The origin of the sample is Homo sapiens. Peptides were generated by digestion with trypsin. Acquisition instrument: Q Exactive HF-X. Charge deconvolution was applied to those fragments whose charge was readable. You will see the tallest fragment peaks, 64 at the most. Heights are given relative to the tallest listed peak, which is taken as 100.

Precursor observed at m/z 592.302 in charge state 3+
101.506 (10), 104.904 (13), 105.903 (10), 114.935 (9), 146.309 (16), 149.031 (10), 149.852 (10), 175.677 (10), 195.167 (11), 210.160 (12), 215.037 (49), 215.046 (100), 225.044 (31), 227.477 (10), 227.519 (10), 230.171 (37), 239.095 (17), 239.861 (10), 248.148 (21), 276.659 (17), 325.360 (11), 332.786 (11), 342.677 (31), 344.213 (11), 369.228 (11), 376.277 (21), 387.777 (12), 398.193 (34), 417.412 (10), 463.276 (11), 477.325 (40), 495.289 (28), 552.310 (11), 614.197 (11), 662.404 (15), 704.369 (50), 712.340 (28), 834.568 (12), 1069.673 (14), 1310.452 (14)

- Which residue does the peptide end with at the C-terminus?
  Lysine, symbol K.

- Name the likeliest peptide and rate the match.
  1) [TMT6plex]-QHGC[Carbamidomethyl]TANDANTK[TMT6plex] (confidence 99%)

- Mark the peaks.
  230.17 -> intact tag, 248.15 -> b2++, 276.66 -> b3++, 376.28 -> y1, 398.19 -> b5-H2O++, 477.33 -> y2, 495.29 -> b2, 552.31 -> b3, 662.40 -> y4, 712.34 -> b4

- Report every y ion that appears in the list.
  y1, y2 and y4.

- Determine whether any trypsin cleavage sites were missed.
  It has none.